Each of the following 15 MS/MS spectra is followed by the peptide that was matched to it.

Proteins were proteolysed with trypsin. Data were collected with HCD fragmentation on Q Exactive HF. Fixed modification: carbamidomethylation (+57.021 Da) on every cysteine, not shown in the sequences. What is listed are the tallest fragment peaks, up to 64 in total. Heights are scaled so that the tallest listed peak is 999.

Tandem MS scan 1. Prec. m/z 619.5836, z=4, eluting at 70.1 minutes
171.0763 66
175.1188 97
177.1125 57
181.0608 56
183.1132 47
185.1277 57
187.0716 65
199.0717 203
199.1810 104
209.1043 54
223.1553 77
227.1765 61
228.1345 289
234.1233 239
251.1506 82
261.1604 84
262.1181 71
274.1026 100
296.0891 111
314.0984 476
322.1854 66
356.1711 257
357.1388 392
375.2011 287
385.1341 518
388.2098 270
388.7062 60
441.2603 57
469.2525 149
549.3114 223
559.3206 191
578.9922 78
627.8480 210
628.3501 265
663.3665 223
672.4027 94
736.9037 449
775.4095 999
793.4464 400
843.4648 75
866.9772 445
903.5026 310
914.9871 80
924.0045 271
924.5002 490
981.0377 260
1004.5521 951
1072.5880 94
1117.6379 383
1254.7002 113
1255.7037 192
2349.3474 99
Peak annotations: 175.1188 (y1 +R), 549.3114 (y4 +FQV), 775.4095 (y6 +PE), 388.2098 (y6++), 903.5026 (y7 +K), 1004.5521 (y8 +T), 1117.6379 (y9 +I), 559.3206 (y9++), 1254.7002 (y10 +H), 627.8480 (y10++), 663.3665 (y11++ +A), 736.9037 (y12++ +F), 793.4464 (y13++ +L), 866.9772 (y14++ +F), 924.0045 (y15++ +N), 1072.5880 (y18++ +ALL), 914.9871 (y15-H2O++), 199.0717 (b2-H2O), 314.0984 (b3-H2O), 385.1341 (b4-H2O), 185.1277 (int AL), 187.0716 (int DA), 199.1810 (int LL-CO), 209.1043 (int AH), 223.1553 (int HI-CO), 227.1765 (int LL), 228.1345 (int LN), 234.1233 (int NF-CO), 251.1506 (int HI), 261.1604 (int FL), 262.1181 (int NF), 274.1026 (int SDA), 322.1854 (int AHI), 356.1711 (int FAH), 375.2011 (int LNF), 469.2525 (int LFAH), 628.3501 (y10++ 13C), 924.5002 (y15++ 13C)
Assignment: ESDALLNFLFAHITKPEFQVR
Reliability: confident, 99%
Precursor error: +3.8 ppm; Share of listed intensity explained: 86%; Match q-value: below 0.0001; Order not shown by the fragments: E1-D3, A4-L6, P16-E17, F18-V20

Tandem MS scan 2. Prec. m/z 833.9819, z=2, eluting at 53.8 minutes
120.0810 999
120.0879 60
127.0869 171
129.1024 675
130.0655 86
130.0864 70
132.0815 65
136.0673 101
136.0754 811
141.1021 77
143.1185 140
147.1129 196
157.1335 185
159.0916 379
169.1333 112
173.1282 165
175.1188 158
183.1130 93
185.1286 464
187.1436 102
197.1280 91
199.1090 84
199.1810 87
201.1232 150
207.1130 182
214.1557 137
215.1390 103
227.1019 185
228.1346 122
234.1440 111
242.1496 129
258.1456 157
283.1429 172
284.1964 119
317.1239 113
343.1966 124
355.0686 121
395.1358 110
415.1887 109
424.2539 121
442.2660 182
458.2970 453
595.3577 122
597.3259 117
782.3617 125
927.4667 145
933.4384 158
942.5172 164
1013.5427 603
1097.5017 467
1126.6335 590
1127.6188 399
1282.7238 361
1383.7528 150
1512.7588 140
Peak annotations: 147.1129 (y1 +K), 458.2970 (y4 +PTL), 595.3577 (y5 +H), 1013.5427 (y9), 1126.6335 (y10 +L), 1282.7238 (y12 +GV), 1383.7528 (y13 +T), 185.1286 (b2 +AL), 284.1964 (b3 +V), 442.2660 (b5 +TG), 129.1024 (y1-H2O), 130.0864 (y1-NH3), 424.2539 (b5-H2O), 157.1335 (a2), 173.1282 (int VT-CO), 183.1130 (int VT-H2O), 187.1436 (int TL-CO), 197.1280 (int TL-H2O), 199.1090 (int PT), 201.1232 (int VT), 215.1390 (int TL), 258.1456 (int VTG), 120.0810 (immonium F)
Assignment: ALVTGVLAAFEHPTLK
Reliability: confident, 99%
Precursor error: +2.3 ppm; Share of listed intensity explained: 53%; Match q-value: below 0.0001; Order not shown by the fragments: A1-L2, A8-E11, P13-L15

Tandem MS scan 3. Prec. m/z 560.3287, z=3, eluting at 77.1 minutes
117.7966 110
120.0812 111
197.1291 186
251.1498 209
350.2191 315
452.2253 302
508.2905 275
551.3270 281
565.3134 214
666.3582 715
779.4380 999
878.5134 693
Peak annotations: 452.2253 (y3 +YNR), 565.3134 (y4 +L), 666.3582 (y5 +T), 779.4380 (y6 +I), 878.5134 (y7 +V), 508.2905 (y8++ +H), 551.3270 (b5), 197.1291 (a2), 251.1498 (int LH), 350.2191 (int VLH)
Assignment: [Gln->pyro-Glu]-QLLNVLHVITLYNR
Reliability: confident, 99%
Precursor error: +4.5 ppm; Share of listed intensity explained: 95%; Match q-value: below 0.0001; Order not shown by the fragments: Q1-V5, Y12-R14

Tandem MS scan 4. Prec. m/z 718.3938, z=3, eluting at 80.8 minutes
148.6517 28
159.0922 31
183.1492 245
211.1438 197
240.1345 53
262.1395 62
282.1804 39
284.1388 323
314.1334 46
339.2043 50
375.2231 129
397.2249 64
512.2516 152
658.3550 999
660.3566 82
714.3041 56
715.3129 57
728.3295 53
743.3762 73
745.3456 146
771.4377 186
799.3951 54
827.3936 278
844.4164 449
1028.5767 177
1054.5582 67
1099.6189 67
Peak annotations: 262.1395 (y2 +DK), 375.2231 (y3 +I), 658.3550 (y5 +PW), 771.4377 (y6 +I), 1028.5767 (y9 +GSL), 1099.6189 (y10 +A), 211.1438 (b2 +LP), 745.3456 (b7), 844.4164 (b8 +V), 1054.5582 (b10 +PL), 728.3295 (b7-NH3), 827.3936 (b8-NH3), 183.1492 (a2), 282.1804 (int PLA), 284.1388 (int PW), 314.1334 (int PTD), 339.2043 (int PLAG), 397.2249 (int IPW), 512.2516 (int PWID), 159.0922 (immonium W)
Assignment: LPTDNFGVPLAGSLIPWIDK
Reliability: fairly confident, 90%
Precursor error: +1.3 ppm; Share of listed intensity explained: 90%; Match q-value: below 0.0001; Order not shown by the fragments: L1-P2, T3-G7, P9-L10, G12-L14, P16-W17, D19-K20

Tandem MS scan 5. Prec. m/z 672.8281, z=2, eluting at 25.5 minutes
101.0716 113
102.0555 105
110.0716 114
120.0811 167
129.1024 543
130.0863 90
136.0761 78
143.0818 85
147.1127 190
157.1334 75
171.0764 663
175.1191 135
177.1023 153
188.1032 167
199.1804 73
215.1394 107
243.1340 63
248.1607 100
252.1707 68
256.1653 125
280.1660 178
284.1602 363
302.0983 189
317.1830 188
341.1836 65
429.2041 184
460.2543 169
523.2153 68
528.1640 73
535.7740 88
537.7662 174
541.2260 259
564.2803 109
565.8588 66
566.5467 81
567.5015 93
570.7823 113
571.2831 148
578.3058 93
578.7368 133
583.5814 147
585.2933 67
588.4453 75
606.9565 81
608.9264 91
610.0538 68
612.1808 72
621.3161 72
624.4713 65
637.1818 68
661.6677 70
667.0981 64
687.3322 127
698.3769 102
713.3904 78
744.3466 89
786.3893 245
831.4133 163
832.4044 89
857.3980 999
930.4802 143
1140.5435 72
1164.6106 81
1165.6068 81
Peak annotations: 175.1191 (y1 +R), 831.4133 (y7), 930.4802 (y8 +V), 302.0983 (b3 +DGE), 102.0555 (immonium E), 110.0716 (immonium H), 136.0761 (immonium Y)
Assignment: DGEIVGEGYHLR
Reliability: fairly confident, 85%
Other possibilities: anything else [doubtful, 15%]
Precursor error: -4.0 ppm; Share of listed intensity explained: 10%; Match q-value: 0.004; Order not shown by the fragments: D1-E3, G6-L11

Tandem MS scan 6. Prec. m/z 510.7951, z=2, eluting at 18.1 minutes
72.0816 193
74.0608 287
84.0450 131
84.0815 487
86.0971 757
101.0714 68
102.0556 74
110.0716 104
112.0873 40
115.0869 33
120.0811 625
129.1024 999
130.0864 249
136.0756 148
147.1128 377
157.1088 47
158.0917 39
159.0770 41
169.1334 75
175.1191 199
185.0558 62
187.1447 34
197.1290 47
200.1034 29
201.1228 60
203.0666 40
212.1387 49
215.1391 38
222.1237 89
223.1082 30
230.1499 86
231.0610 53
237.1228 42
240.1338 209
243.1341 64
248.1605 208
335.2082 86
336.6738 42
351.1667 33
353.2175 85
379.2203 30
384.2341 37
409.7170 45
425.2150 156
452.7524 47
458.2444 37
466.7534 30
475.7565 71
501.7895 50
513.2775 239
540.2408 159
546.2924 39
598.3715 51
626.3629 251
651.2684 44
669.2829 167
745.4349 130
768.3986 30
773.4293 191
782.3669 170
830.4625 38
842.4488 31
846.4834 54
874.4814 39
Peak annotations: 147.1128 (y1 +K), 248.1605 (y2 +T), 384.2341 (b3 +RQV), 513.2775 (b4 +E), 626.3629 (b5 +L), 773.4293 (b6 +F), 874.4814 (b7 +T), 129.1024 (y1-H2O), 130.0864 (y1-NH3), 230.1499 (y2-H2O), 598.3715 (a5), 745.4349 (a6), 846.4834 (a7), 501.7895 (precursor-H2O++), 72.0816 (immonium V), 74.0608 (immonium T), 84.0450 (immonium E-H2O), 84.0815 (immonium K-NH3), 86.0971 (immonium L/I), 101.0714 (immonium Q), 102.0556 (immonium E), 112.0873 (immonium R-NH3), 120.0811 (immonium F)
Assignment: RQVELFTK
Reliability: confident, 99%
Precursor error: -0.7 ppm; Share of listed intensity explained: 66%; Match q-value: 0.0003; Order not shown by the fragments: R1-V3

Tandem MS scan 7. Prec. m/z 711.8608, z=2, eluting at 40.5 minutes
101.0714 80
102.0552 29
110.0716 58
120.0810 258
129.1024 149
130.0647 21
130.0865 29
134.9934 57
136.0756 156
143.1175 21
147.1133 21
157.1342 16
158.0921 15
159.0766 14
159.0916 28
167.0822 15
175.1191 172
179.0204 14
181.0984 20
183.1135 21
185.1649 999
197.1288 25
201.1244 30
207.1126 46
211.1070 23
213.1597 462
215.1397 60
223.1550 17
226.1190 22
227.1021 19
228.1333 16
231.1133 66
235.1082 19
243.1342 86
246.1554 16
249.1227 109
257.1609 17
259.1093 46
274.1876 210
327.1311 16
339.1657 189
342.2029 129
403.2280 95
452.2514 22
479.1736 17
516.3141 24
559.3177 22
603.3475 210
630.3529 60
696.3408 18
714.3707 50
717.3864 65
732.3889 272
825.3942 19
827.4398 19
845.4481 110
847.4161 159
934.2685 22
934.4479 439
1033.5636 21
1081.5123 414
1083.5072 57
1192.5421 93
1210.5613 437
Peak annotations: 175.1191 (y1 +R), 274.1876 (y2 +V), 403.2280 (y3 +E), 516.3141 (y4 +I), 603.3475 (y5 +S), 732.3889 (y6 +E), 847.4161 (y7 +D), 934.4479 (y8 +S), 1081.5123 (y9 +F), 1210.5613 (y10 +E), 213.1597 (b2 +VI), 342.2029 (b3 +E), 158.0921 (y1-NH3), 257.1609 (y2-NH3), 1192.5421 (y10-H2O), 185.1649 (a2), 183.1135 (int SI-H2O), 201.1244 (int SI), 207.1126 (int FS-CO), 215.1397 (int IE-CO), 235.1082 (int FS), 243.1342 (int IE), 479.1736 (int EFSD), 102.0552 (immonium E), 120.0810 (immonium F)
Assignment: VIEFSDESIEVR
Reliability: confident, 99%
Precursor error: +2.3 ppm; Share of listed intensity explained: 73%; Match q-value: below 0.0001; Order not shown by the fragments: V1-I2

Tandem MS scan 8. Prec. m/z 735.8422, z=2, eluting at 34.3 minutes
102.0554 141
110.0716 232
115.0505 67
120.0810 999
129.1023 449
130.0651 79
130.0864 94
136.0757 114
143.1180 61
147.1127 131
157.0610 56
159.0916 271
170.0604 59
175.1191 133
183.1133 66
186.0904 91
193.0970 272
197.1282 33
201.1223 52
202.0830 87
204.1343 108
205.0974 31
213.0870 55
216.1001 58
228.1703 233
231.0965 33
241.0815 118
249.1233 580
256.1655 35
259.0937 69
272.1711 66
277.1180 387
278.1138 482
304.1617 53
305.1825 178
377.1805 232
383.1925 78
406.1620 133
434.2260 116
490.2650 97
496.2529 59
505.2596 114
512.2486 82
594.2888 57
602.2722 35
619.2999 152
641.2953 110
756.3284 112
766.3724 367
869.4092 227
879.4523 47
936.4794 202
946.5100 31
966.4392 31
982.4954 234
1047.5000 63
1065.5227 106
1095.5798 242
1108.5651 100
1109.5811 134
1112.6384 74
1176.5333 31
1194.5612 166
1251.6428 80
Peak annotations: 147.1127 (y1 +K), 204.1343 (y2 +G), 305.1825 (y3 +T), 434.2260 (y4 +E), 505.2596 (y5 +A), 619.2999 (y6 +N), 766.3724 (y7 +F), 879.4523 (y8 +I), 936.4794 (y9 +G), 1065.5227 (y10 +E), 1194.5612 (y11 +E), 277.1180 (b2 +FE), 406.1620 (b3 +E), 129.1023 (y1-H2O), 130.0864 (y1-NH3), 602.2722 (y6-NH3), 1047.5000 (y10-H2O), 249.1233 (a2), 213.0870 (int ET-H2O), 231.0965 (int ET), 241.0815 (int EE-H2O), 259.0937 (int EE), 102.0554 (immonium E), 120.0810 (immonium F)
Assignment: FEEEGIFNAETGK
Reliability: confident, 99%
Precursor error: +1.6 ppm; Share of listed intensity explained: 51%; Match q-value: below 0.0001; Order not shown by the fragments: F1-E2

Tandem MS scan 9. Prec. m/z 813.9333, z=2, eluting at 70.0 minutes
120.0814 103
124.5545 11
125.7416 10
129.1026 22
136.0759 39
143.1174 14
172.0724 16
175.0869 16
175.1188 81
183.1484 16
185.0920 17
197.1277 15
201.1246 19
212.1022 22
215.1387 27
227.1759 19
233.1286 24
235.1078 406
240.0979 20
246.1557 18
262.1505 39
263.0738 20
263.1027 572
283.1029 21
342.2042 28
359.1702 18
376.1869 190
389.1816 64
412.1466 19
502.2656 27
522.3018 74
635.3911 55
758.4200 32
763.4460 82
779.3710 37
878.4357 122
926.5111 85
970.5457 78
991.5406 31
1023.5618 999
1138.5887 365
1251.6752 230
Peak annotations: 175.1188 (y1 +R), 246.1557 (y2 +A), 522.3018 (y4 +YL), 635.3911 (y5 +I), 763.4460 (y6 +Q), 926.5111 (y7 +Y), 1023.5618 (y8 +P), 1138.5887 (y9 +D), 1251.6752 (y10 +I), 263.1027 (b2 +DF), 376.1869 (b3 +I), 235.1078 (a2), 227.1759 (int II), 342.2042 (int IID), 389.1816 (int PYQ), 502.2656 (int PYQI), 120.0814 (immonium F), 136.0759 (immonium Y)
Assignment: DFIIDPYQIYLAR
Reliability: confident, 99%
Precursor error: +4.1 ppm; Share of listed intensity explained: 84%; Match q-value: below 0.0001; Order not shown by the fragments: D1-F2, Y10-L11

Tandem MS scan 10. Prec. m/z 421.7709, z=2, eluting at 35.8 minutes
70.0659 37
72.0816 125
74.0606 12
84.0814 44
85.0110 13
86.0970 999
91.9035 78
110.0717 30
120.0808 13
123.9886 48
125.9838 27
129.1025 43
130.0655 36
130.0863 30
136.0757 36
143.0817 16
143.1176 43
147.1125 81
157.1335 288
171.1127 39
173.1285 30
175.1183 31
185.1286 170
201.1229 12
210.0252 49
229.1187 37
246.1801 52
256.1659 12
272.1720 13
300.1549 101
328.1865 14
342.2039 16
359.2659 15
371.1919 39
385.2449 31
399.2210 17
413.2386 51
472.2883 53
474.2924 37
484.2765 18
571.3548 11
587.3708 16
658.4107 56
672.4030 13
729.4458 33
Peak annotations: 147.1125 (y1 +K), 246.1801 (y2 +V), 359.2659 (y3 +L), 474.2924 (y4 +D), 587.3708 (y5 +L), 658.4107 (y6 +A), 729.4458 (y7 +A), 185.1286 (b2 +LA), 256.1659 (b3 +A), 484.2765 (b5 +LD), 129.1025 (y1-H2O), 130.0863 (y1-NH3), 157.1335 (a2), 143.0817 (int AA), 201.1229 (int LD-CO), 229.1187 (int LD), 300.1549 (int ALD), 328.1865 (int DLV), 342.2039 (int LDL), 371.1919 (int AALD), 413.2386 (int ALDL), 72.0816 (immonium V), 84.0814 (immonium K-NH3), 86.0970 (immonium L/I)
Assignment: LAALDLVK
Reliability: confident, 98%
Precursor error: -0.1 ppm; Share of listed intensity explained: 78%; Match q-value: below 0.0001; Order not shown by the fragments: none

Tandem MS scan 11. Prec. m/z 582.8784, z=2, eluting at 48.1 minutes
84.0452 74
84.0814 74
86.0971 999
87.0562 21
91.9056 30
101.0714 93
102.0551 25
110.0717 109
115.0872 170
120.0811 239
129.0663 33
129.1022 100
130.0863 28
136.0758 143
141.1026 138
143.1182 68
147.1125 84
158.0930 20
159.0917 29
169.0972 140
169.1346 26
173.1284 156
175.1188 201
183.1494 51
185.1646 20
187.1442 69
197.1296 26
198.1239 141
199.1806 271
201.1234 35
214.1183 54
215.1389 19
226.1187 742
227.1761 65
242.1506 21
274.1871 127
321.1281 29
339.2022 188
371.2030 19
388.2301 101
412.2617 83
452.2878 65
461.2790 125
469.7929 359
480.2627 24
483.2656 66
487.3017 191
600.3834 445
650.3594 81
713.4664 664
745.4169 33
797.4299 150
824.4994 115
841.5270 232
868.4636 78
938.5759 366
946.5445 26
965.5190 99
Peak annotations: 175.1188 (y1 +R), 274.1871 (y2 +V), 388.2301 (y3 +N), 487.3017 (y4 +V), 600.3834 (y5 +L), 713.4664 (y6 +I), 841.5270 (y7 +Q), 938.5759 (y8 +P), 469.7929 (y8++), 227.1761 (b2 +LL), 452.2878 (b4 +PQ), 158.0930 (y1-NH3), 371.2030 (y3-NH3), 824.4994 (y7-NH3), 461.2790 (y8-NH3++), 199.1806 (a2), 198.1239 (int PQ-CO), 214.1183 (int VN), 226.1187 (int PQ), 242.1506 (int QI), 339.2022 (int LPQ), 84.0452 (immonium Q-NH3), 86.0971 (immonium L/I), 87.0562 (immonium N), 101.0714 (immonium Q)
Assignment: LLPQILVNVR
Reliability: confident, 99%
Precursor error: +2.8 ppm; Share of listed intensity explained: 70%; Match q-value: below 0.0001; Order not shown by the fragments: none

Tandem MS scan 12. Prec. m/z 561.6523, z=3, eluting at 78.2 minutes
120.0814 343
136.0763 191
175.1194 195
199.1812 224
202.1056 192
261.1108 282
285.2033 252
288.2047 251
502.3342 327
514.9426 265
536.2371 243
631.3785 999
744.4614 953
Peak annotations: 175.1194 (y1 +R), 288.2047 (y2 +I), 502.3342 (y4 +TL), 631.3785 (y5 +E), 744.4614 (y6 +I), 120.0814 (immonium F), 136.0763 (immonium Y)
Assignment: LTAFEYTIIETLIR
Reliability: fairly confident, 90%
Precursor error: +3.6 ppm; Share of listed intensity explained: 69%; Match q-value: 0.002; Order not shown by the fragments: L1-I8, T11-L12

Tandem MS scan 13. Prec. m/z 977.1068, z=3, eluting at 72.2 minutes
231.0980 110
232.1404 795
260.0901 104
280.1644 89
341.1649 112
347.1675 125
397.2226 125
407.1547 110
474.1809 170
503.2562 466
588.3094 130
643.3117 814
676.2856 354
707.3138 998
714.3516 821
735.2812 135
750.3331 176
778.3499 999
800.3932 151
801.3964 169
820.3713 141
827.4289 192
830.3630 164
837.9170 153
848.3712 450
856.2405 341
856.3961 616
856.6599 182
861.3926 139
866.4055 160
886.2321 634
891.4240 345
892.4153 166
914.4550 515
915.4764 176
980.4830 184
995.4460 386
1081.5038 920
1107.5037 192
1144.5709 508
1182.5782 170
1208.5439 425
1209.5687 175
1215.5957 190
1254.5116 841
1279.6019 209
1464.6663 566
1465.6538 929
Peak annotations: 232.1404 (y2 +GR), 347.1675 (y3 +D), 503.2562 (y5 +GV), 707.3138 (y7 +GM[Oxidation]), 778.3499 (y8 +A), 891.4240 (y9 +L), 1107.5037 (y11 +ES), 1208.5439 (y12 +T), 1279.6019 (y13 +A), 1465.6538 (y14 +W), 735.2812 (b6), 848.3712 (b7 +L), 995.4460 (b8 +F), 1254.5116 (b11 +SGD), 1464.6663 (b13 +PI), 643.3117 (y7-CH4SO), 714.3516 (y8-CH4SO), 1215.5957 (y13-CH4SO), 830.3630 (b7-H2O), 820.3713 (a7), 231.0980 (int TE), 397.2226 (int PIW), 407.1547 (int FSGD)
Assignment: TPEYDELFSGDPIWATESLAGM[Oxidation]GVDGR
Reliability: fairly confident, 90%
Precursor error: -4.7 ppm; Share of listed intensity explained: 61%; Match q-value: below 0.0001; Order not shown by the fragments: T1-E6, S9-D11, P12-I13, E17-S18, G21-M22, G23-V24, G26-R27

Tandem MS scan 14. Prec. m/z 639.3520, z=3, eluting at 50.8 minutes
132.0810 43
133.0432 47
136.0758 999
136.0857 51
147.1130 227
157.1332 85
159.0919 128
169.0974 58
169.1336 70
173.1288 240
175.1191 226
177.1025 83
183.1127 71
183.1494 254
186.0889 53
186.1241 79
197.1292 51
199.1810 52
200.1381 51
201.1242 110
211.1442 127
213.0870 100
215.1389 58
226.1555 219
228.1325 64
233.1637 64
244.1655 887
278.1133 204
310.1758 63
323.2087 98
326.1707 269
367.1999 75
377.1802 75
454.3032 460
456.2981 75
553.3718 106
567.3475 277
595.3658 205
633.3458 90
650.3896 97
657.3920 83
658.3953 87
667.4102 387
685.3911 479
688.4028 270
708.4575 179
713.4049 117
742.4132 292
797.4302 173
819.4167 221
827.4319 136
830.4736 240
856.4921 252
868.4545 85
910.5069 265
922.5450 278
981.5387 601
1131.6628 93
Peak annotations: 147.1130 (y1 +K), 244.1655 (y2 +P), 819.4167 (y6), 226.1555 (b2 +KP), 688.4028 (b6), 856.4921 (b8 +PA), 136.0758 (immonium Y), 159.0919 (immonium W)
Assignment: KPVSLYPALQWFNQPK
Reliability: fairly confident, 90%
Precursor error: -0.7 ppm; Share of listed intensity explained: 30%; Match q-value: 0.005; Order not shown by the fragments: K1-P2, V3-Y6, P7-A8, L9-Q10, W11-Q14

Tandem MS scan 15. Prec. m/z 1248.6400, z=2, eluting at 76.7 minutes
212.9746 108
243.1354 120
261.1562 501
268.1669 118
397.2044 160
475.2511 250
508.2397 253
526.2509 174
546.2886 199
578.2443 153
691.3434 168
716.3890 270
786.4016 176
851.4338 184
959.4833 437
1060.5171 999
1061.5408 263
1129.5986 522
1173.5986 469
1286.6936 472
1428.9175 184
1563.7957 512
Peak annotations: 261.1562 (y2 +NK), 475.2511 (y4 +DV), 546.2886 (y5 +A), 716.3890 (y7 +GL), 959.4833 (y9 +NE), 1060.5171 (y10 +T), 1173.5986 (y11 +L), 1286.6936 (y12 +L), 1563.7957 (y14 +NY), 243.1354 (b2 +EL), 691.3434 (b6), 397.2044 (b4-H2O), 526.2509 (b5-H2O), 786.4016 (b7-H2O)
Assignment: ELATEFLENYLLTNEGLADVNK
Reliability: fairly confident, 90%
Precursor error: +8.9 ppm; Share of listed intensity explained: 73%; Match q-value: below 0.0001; Order not shown by the fragments: E1-L2, A3-F6, L7-E8, N9-Y10, N14-E15, G16-L17, D19-V20, N21-K22